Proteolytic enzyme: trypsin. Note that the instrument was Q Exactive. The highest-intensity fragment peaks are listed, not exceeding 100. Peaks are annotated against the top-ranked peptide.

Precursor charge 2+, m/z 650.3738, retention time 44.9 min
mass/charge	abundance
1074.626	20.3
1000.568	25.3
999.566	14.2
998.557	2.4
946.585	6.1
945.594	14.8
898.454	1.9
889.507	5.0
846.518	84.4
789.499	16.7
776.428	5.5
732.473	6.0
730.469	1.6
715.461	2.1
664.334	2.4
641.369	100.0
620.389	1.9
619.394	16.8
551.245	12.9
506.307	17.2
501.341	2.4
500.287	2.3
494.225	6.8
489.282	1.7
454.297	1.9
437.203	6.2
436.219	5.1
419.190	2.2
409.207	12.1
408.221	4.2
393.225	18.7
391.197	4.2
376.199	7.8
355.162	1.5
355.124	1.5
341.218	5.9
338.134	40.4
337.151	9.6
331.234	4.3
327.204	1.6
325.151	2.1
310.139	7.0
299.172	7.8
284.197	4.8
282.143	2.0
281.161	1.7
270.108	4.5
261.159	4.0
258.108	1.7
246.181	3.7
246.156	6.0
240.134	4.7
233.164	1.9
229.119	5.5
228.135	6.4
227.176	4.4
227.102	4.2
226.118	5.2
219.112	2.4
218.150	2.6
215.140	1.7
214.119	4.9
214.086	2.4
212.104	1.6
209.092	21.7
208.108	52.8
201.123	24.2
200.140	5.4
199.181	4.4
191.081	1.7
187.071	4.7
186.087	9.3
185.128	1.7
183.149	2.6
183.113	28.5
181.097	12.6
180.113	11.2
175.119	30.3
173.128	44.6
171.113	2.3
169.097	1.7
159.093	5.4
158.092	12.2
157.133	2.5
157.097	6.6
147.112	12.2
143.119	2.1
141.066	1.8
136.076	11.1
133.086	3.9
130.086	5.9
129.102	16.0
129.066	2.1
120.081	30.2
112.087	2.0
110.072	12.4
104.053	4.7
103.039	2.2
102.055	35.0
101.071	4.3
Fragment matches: 641.369 -> precursor-H2O²⁺ | 846.518 -> y8 | 208.108 -> b2-H2O | 338.134 -> b3-NH3 | 102.055 -> immonium E | 175.119 -> y1 | 120.081 -> immonium F | 201.123 -> internal-EV-CO | 209.092 -> b2-NH3 | 1074.626 -> y10 | 393.225 -> y3 | 506.307 -> y4 | 619.394 -> y5 | 789.499 -> y7 | 129.102 -> internal-VG-CO | 945.594 -> y9 | 551.245 -> b6-NH3 | 158.092 -> y1-NH3 | 337.151 -> b3-H2O | 376.199 -> y3-NH3 | 494.225 -> b5-NH3 | 157.097 -> internal-VG | 228.135 -> internal-GGL | 437.203 -> b4-NH3 | 246.156 -> y2 | 732.473 -> y6 | 341.218 -> internal-GGLI | 229.119 -> internal-EV | 776.428 -> b8-H2O | 226.118 -> b2 | 436.219 -> b4-H2O | 889.507 -> b9-H2O | 214.119 -> internal-VGG | 284.197 -> internal-GLI | 199.181 -> internal-LI-CO | 227.176 -> internal-LI | 101.071 -> a1 | 227.102 -> internal-PE | 261.159 -> internal-IF | 664.334 -> b7-NH3 | 219.112 -> internal-FA | 171.113 -> internal-GL | 143.119 -> internal-GL-CO | 112.087 -> immonium R-NH3 | 233.164 -> internal-IF-CO | 489.282 -> y4-NH3 | 327.204 -> internal-VGGL | 355.162 -> b3
Peptide: QPEVGGLIIFAR
Confidence in the match: secure
Formula: C60H98N16O16 | Calculated mass: 1298.7347 Da | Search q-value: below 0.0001 | Observed mass: 1298.733 Da